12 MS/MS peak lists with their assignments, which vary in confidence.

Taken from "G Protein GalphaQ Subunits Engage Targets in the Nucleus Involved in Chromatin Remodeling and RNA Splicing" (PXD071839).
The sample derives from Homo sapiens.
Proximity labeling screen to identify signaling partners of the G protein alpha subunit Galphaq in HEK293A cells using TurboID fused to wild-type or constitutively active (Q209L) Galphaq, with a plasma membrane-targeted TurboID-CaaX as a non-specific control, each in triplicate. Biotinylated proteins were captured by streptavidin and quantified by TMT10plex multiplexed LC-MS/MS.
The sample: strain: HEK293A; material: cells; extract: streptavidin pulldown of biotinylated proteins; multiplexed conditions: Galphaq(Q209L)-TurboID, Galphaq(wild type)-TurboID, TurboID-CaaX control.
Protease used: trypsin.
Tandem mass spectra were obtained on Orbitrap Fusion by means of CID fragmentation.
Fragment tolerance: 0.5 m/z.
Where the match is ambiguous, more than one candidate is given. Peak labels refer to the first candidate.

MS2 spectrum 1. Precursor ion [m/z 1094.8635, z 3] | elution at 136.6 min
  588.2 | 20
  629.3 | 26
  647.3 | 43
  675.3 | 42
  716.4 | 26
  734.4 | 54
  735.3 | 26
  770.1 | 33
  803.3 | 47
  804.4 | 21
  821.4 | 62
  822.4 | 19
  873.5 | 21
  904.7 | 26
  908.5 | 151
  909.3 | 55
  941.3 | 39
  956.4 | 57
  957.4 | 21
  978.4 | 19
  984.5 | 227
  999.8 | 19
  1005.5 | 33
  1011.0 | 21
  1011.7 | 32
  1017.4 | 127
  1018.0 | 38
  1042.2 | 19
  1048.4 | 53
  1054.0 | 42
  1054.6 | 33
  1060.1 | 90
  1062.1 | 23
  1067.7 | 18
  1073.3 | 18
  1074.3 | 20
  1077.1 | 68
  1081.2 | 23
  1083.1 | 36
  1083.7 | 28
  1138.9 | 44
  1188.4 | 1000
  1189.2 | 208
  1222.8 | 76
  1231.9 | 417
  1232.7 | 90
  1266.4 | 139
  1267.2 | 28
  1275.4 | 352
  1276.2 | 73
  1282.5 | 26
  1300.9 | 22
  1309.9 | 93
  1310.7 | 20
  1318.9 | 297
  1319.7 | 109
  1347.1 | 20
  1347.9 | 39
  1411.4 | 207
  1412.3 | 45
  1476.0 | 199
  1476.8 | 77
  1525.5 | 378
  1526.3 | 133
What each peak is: 647.3 y6, 734.4 y7, 821.4 y8, 908.5 y9, 904.7 b5, 941.3 b13++, 1138.9 b16++, 1188.4 b17++, 1231.9 b18++, 1275.4 b19++, 1318.9 b20++, 1411.4 b22++, 1476.0 b23++, 1525.5 b24++, 629.3 y6-H2O, 716.4 y7-H2O, 803.3 y8-H2O, 984.5 y18-H2O++, 1266.4 b19-H2O++, 1309.9 b20-H2O++, 735.3 y7 iso1, 822.4 y8 iso1, 909.3 y9 iso1
Peptide call: [TMTpro]-DIENQYETQITQIEHEVSSSGQEVQS
Probability: 99%
Competing matches: none
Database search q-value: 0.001 | Peptide ends: one end was not made by the enzyme

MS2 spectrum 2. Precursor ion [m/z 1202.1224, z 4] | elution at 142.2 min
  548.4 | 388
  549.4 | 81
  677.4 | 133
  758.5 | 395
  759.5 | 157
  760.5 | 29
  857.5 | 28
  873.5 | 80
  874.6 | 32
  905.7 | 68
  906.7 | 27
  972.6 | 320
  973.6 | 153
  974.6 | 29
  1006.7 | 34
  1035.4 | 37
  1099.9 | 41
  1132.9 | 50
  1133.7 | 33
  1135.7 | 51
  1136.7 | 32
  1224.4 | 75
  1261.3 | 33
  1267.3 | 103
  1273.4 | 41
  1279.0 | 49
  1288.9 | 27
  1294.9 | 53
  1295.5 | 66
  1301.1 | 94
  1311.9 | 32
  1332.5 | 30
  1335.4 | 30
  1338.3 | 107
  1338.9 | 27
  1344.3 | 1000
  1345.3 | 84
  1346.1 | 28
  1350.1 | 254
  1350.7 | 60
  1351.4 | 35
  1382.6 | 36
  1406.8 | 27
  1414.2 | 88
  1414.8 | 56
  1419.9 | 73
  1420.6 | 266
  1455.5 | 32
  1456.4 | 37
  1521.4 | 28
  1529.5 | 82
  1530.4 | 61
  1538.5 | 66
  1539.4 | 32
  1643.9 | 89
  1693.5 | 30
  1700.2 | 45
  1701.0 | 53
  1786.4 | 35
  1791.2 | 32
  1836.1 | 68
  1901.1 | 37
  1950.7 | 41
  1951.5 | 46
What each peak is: 548.4 y2, 758.5 y4, 905.7 y5, 1006.7 y6, 1135.7 y7, 1406.8 y10, 1344.3 y18++, 677.4 b4, 873.5 b6, 972.6 b7, 1311.9 b10, 1786.4 b28++, 1836.1 b29++, 549.4 y2 iso1, 759.5 y4 iso1, 874.6 b6 iso1, 906.7 y5 iso1, 973.6 b7 iso1, 1136.7 y7 iso1
Peptide call: [TMTpro]-ETAAPVVPELSSDIDSSN[Deamidated]FDDIEDDK[TMTpro]GDVETFPIPK[TMTpro]
Probability: 45%
Competing matches: [TMTpro]-ETAAPVVPELSSDIDSSNFDDIEDDK[TMTpro]GDVETFPIPK[TMTpro] via the M+1 peak 20%
A deamidated peptide is hard to tell from a heavier isotope of the unmodified one.

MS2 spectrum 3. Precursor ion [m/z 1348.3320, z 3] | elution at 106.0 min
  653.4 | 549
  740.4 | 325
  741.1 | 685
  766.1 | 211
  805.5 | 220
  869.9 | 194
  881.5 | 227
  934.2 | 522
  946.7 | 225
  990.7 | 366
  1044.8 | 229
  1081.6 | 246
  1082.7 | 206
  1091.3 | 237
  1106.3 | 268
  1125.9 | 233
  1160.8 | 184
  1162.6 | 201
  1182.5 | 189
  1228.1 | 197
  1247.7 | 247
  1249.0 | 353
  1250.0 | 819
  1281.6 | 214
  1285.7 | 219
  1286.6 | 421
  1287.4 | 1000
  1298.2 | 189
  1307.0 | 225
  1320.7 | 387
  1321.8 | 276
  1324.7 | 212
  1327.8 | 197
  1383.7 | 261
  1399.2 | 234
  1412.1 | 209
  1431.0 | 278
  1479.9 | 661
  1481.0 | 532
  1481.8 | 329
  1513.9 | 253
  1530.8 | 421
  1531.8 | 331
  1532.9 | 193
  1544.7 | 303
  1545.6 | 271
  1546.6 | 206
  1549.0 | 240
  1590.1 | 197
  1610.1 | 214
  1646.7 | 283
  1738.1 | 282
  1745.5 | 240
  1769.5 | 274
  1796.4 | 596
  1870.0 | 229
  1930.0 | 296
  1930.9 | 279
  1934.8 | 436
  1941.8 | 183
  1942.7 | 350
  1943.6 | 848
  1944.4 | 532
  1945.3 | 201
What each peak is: 1383.7 y6, 741.1 y7++, 1610.1 y8, 805.5 y8++, 869.9 y9++, 1091.3 y13++, 1250.0 y16++, 1307.0 y17++, 1431.0 y19++, 1769.5 y25++, 881.5 b5, 1081.6 b7, 1182.5 b8, 1544.7 b11, 1281.6 b20++, 1796.4 b26++, 1298.2 y17-H2O++, 1324.7 b9-H2O, 1082.7 b7 iso1, 1545.6 b11 iso1
Peptide call: [TMTpro]-SISC[Carbamidomethyl]EEATC[Carbamidomethyl]SDTSESILEEEPQEN[Deamidated]QK[TMTpro]K[TMTpro] via the M+1 peak
Probability: 45%
Competing matches: [TMTpro]-SISC[Carbamidomethyl]EEATC[Carbamidomethyl]SDTSESILEEEPQ[Deamidated]ENQK[TMTpro]K[TMTpro] via the M+1 peak 30%; [TMTpro]-SISC[Carbamidomethyl]EEATC[Carbamidomethyl]SDTSESILEEEPQENQ[Deamidated]K[TMTpro]K[TMTpro] via the M+1 peak 10%

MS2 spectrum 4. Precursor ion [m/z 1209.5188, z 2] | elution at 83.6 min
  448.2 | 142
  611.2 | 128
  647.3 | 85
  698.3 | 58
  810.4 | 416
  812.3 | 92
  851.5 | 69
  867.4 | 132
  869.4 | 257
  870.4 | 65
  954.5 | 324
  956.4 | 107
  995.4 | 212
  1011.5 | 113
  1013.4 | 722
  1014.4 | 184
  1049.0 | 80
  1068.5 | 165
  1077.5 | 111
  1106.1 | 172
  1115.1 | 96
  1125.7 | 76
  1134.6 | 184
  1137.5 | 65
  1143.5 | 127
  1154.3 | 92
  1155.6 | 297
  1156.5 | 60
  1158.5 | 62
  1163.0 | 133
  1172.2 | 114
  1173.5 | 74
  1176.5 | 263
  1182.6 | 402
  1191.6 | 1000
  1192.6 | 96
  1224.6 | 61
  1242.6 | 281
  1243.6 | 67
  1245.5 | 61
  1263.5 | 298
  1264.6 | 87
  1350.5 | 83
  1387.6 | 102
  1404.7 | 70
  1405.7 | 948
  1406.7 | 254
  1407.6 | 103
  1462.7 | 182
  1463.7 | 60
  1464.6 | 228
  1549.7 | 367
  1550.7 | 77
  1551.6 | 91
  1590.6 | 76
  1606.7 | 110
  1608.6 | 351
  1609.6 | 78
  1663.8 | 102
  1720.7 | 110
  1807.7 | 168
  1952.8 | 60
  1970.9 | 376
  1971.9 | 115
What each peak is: 448.2 y7, 611.2 y8, 698.3 y9, 812.3 y11, 869.4 y12, 956.4 y13, 1013.4 y14, 1176.5 y15, 1263.5 y16, 1350.5 y17, 1407.6 y18, 1464.6 y19, 1551.6 y20, 1608.6 y21, 647.3 b6, 810.4 b7, 867.4 b8, 954.5 b9, 1011.5 b10, 1068.5 b11, 1155.6 b12, 1242.6 b13, 1405.7 b14, 1462.7 b15, 1549.7 b16, 1606.7 b17, 1663.8 b18, 1720.7 b19, 1807.7 b20, 1970.9 b21, 851.5 y12-H2O, 995.4 y14-H2O, 1158.5 y15-H2O, 1245.5 y16-H2O, 1590.6 y21-H2O, 1137.5 b12-H2O, 1224.6 b13-H2O, 1387.6 b14-H2O, 1952.8 b21-H2O, 870.4 y12 iso1, 1014.4 y14 iso1, 1156.5 b12 iso1, 1243.6 b13 iso1, 1264.6 y16 iso1, 1406.7 b14 iso1, 1463.7 b15 iso1, 1550.7 b16 iso1, 1609.6 y21 iso1, 1971.9 b21 iso1
Peptide call: [TMTpro]-GGGGGGYGSGGSSYGSGGGSYGSGGGGG
Probability: 99%
Competing matches: none
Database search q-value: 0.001 | Peptide ends: one end was not made by the enzyme

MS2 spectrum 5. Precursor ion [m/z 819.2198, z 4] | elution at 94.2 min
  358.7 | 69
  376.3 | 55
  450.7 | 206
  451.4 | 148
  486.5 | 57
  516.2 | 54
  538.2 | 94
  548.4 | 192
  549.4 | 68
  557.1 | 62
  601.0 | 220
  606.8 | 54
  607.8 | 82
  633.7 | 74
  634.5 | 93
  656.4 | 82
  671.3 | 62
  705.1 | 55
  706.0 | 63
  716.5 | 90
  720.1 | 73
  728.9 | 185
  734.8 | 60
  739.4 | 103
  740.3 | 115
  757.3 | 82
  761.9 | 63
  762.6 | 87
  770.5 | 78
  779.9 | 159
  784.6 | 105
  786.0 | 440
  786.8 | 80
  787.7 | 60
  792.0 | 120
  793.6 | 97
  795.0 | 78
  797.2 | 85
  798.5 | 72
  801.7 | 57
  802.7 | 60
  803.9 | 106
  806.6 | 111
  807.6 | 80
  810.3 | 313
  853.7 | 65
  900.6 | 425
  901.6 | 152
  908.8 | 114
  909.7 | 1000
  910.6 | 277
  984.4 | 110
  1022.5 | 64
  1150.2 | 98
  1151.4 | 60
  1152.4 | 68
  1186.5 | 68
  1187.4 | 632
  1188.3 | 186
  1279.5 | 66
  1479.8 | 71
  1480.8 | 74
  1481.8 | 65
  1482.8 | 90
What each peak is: 451.4 y1, 548.4 y2, 716.5 y4, 358.7 y4++, 900.6 y6, 486.5 y7++, 728.9 y12++, 376.3 b1, 671.3 b4, 784.6 b5, 1152.4 b17++, 1187.4 b18++, 549.4 y2 iso1, 901.6 y6 iso1
Peptide call: [TMTpro]-APPTLQ[Deamidated]AETATK[TMTpro]PQATSAPSPAPK[TMTpro]
Probability: 50%
Competing matches: [TMTpro]-APPTLQAETATK[TMTpro]PQ[Deamidated]ATSAPSPAPK[TMTpro] 30%; [TMTpro]-APPTLQAETATK[TMTpro]PQATSAPSPAPK[TMTpro] via the M+1 peak 15%

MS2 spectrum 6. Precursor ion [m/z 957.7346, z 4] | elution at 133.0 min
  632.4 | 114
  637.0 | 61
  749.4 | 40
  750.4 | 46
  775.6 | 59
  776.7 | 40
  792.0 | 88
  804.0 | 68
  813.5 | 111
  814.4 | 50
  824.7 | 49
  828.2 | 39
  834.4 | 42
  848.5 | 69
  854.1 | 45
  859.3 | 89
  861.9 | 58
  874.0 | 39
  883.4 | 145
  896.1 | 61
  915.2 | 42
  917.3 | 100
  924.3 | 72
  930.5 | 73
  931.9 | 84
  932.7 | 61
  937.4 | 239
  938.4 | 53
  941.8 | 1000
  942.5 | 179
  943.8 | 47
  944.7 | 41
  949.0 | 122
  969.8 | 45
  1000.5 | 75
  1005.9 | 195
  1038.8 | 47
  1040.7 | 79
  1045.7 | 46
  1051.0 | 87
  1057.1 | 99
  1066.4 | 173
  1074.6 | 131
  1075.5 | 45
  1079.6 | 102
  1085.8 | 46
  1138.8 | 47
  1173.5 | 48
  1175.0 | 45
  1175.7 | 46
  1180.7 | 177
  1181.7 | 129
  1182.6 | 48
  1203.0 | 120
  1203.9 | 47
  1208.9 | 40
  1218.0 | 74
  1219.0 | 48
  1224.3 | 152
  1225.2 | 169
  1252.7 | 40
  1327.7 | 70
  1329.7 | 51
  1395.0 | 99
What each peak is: 632.4 y5, 848.5 y7, 1079.6 y9, 1180.7 y10, 1327.7 y11, 792.0 y17+++, 859.3 y19+++, 1005.9 y23+++, 813.5 b4, 1040.7 b6, 1252.7 b8, 1057.1 b13++, 1138.8 b14++, 883.4 b17+++, 814.4 b4 iso1, 1181.7 y10 iso1
Peptide call: [TMTpro]-M[Oxidation]FVDLNPDSDK[TMTpro]IIYSHFTC[Carbamidomethyl]ATDTENIR via the M+1 peak
Probability: 85%
Competing matches: none

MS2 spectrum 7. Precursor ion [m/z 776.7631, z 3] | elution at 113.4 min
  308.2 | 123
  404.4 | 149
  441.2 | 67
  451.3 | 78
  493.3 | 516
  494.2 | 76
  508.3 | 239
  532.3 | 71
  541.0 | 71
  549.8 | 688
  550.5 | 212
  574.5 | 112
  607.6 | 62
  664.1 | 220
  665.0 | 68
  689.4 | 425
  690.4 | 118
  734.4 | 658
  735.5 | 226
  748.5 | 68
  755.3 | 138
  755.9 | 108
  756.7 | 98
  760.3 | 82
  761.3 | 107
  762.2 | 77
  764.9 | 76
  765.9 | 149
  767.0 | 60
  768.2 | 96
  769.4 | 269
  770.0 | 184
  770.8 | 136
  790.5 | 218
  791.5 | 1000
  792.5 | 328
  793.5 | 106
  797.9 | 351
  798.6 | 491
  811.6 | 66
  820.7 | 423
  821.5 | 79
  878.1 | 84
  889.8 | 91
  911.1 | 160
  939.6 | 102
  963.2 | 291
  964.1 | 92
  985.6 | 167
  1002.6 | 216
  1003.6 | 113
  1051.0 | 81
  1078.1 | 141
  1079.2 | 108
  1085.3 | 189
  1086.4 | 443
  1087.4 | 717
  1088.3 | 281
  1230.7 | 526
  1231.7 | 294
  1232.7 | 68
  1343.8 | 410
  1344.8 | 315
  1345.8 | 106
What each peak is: 451.3 y1, 508.3 y2, 734.4 y4, 791.5 y5, 985.6 y6, 493.3 y6++, 664.1 y9++, 820.7 y12++, 878.1 y13++, 963.2 y15++, 404.4 b1, 574.5 b3, 689.4 b4, 790.5 b5, 1002.6 b7, 1230.7 b9, 1343.8 b10, 769.4 b11++, 797.9 b12++, 911.1 b14++, 939.6 b15++, 811.6 y12-H2O++, 770.8 precursor-H2O+++, 690.4 b4 iso1, 735.5 y4 iso1, 792.5 y5 iso1, 1003.6 b7 iso1, 1231.7 b9 iso1, 1344.8 b10 iso1
Peptide call: [TMTpro]-VGIDTPDIDIH[Carbamidomethyl]GPEGK[TMTpro]
Probability: 90%
Competing matches: none
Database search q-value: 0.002

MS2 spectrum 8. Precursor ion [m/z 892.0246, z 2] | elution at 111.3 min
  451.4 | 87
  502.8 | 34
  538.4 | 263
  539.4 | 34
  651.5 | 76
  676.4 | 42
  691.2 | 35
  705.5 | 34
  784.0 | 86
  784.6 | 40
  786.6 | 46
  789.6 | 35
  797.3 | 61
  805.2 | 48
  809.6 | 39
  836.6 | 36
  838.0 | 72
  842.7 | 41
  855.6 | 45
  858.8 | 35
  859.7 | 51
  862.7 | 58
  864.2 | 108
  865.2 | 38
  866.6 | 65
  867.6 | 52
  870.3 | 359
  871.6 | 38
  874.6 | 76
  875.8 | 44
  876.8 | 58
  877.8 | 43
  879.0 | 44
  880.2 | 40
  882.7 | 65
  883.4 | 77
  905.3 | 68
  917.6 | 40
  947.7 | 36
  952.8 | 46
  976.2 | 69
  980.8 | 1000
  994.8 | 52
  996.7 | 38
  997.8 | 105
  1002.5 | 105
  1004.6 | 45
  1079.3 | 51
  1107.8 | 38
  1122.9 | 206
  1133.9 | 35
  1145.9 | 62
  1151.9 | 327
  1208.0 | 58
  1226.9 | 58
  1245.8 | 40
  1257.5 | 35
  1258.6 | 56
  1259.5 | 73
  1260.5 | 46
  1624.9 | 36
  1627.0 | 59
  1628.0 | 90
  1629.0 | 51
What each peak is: 451.4 y1, 538.4 y2, 651.5 y3, 866.6 y5, 994.8 y6, 1107.8 y7, 676.4 b3, 789.6 b4, 917.6 b5, 1004.6 b6, 1245.8 b8, 539.4 y2 iso1
Peptide call: [TMTpro]-EIELQSQLSK[TMTpro]
Probability: 85%
Competing matches: none
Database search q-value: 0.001 | Peptide ends: one end was not made by the enzyme

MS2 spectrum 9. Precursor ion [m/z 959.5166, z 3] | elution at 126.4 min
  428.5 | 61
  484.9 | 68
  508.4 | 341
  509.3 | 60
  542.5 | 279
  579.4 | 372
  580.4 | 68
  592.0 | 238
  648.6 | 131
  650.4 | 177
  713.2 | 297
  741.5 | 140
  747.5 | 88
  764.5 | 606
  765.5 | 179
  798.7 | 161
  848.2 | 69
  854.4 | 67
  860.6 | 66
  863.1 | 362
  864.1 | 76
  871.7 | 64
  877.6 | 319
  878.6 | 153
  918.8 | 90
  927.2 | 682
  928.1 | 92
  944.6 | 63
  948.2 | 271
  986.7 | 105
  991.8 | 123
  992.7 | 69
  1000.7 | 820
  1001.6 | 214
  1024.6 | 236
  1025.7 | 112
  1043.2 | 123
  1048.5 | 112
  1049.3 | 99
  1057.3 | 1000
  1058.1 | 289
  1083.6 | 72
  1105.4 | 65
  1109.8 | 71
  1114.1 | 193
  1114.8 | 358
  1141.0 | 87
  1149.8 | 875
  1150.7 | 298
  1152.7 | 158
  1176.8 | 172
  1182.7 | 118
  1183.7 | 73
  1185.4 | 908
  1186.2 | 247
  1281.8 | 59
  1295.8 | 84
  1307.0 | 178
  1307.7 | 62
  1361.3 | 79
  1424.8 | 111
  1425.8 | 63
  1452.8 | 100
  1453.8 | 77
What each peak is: nothing assigned
Peptide call: unassigned

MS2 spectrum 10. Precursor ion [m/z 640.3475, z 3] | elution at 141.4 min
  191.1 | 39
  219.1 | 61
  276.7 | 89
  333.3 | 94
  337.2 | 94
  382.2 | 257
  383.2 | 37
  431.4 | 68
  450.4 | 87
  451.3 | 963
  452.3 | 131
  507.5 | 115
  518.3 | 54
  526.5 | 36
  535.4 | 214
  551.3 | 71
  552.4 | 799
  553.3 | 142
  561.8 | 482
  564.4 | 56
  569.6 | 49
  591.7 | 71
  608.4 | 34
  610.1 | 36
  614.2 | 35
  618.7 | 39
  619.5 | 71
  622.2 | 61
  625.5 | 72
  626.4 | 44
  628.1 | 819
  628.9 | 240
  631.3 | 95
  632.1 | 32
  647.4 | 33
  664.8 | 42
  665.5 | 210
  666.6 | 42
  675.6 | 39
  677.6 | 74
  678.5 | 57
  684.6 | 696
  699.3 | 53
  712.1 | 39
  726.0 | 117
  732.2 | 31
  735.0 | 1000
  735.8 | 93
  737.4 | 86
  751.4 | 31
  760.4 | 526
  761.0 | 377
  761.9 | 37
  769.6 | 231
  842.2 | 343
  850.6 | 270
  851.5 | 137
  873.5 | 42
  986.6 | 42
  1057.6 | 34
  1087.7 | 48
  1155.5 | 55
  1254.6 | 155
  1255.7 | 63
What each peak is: 451.3 y1, 552.4 y2, 276.7 y2++, 665.5 y3, 333.3 y3++, 769.6 y11++, 219.1 b2, 382.2 b3, 608.4 b5, 737.4 b6, 1155.5 b10, 1254.6 b11, 628.1 b11++, 684.6 b12++, 735.0 b13++, 760.4 y11-H2O++, 842.2 y12-H2O++, 726.0 b13-H2O++, 191.1 a2, 535.4 y7++ or y2-NH3, 383.2 b3 iso1, 452.3 y1 iso1, 553.3 y2 iso1, 666.6 y3 iso1, 1255.7 b11 iso1
Peptide call: AFYPEEISSMVLTK[TMTpro]
Probability: 99%
Competing matches: none
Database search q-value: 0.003

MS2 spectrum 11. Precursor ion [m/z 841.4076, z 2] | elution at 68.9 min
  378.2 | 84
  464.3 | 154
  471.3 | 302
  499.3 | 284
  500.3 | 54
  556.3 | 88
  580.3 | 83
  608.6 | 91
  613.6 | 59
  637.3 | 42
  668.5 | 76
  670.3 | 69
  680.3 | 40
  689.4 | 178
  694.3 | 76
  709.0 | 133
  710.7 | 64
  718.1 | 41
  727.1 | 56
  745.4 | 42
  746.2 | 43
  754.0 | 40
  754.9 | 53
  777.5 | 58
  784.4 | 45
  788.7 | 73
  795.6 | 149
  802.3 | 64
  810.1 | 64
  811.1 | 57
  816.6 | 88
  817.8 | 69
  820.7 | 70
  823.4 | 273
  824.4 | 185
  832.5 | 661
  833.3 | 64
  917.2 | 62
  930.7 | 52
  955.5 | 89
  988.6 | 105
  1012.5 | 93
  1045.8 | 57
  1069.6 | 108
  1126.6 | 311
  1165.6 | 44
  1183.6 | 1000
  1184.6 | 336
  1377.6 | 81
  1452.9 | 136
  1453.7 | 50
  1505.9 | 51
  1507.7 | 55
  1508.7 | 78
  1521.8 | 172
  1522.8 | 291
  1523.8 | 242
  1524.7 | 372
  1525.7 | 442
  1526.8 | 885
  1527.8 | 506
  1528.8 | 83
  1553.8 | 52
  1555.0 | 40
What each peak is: 580.3 y6, 637.3 y7, 694.3 y8, 955.5 y11, 1012.5 y12, 1069.6 y13, 1126.6 y14, 1183.6 y15, 499.3 b1, 556.3 b2, 670.3 b4, 784.4 b6, 988.6 b8, 1507.7 b15, 1165.6 y15-H2O, 471.3 a1, 823.4 b7-H2O or y9-H2O, 832.5 precursor-H2O++, 500.3 b1 iso1, 1184.6 y15 iso1
Peptide call: [TMTpro]-H[Carbamidomethyl]GGGGGGFGGGGFGSR
Probability: 75%
Competing matches: none

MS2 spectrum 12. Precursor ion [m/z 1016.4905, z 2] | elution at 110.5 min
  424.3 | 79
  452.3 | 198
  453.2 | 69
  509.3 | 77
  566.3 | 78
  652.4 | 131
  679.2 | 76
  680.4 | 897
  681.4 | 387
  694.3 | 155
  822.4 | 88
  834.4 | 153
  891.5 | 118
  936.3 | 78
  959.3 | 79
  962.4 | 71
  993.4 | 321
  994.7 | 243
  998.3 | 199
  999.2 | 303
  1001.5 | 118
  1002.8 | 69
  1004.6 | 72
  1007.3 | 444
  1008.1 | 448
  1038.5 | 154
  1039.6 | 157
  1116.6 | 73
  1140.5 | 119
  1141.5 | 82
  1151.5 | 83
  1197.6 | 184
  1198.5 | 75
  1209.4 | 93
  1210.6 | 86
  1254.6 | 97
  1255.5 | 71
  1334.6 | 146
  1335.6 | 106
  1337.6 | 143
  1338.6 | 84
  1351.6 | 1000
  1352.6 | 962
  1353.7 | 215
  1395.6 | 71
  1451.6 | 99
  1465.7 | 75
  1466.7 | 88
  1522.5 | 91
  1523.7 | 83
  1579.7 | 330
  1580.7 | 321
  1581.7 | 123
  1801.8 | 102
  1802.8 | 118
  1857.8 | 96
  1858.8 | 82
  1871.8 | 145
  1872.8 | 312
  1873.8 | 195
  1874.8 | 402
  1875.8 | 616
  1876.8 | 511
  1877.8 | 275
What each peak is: 694.3 y7, 822.4 y8, 993.4 y10, 1140.5 y11, 1197.6 y12, 1254.6 y13, 1351.6 y14, 1465.7 y15, 1522.5 y16, 1579.7 y17, 452.3 b1, 509.3 b2, 566.3 b3, 680.4 b4, 834.4 b6, 891.5 b7, 1038.5 b8, 1209.4 b10, 1337.6 b11, 1451.6 b13, 1334.6 y14-NH3, 424.3 a1, 652.4 a4, 1007.3 precursor-H2O++, 453.2 b1 iso1, 681.4 b4 iso1, 1141.5 y11 iso1, 1198.5 y12 iso1, 1210.6 b10 iso1, 1255.5 y13 iso1, 1335.6 y14-NH3 iso1, 1338.6 b11 iso1, 1352.6 y14 iso1, 1523.7 y16 iso1, 1580.7 y17 iso1
Peptide call: [TMTpro]-FGGNPGGFGNQGGFGNSR via the M+1 peak
Probability: 65%
Competing matches: [TMTpro]-FGGNPGGFGN[Deamidated]QGGFGNSR 15%
A deamidated peptide is hard to tell from a heavier isotope of the unmodified one.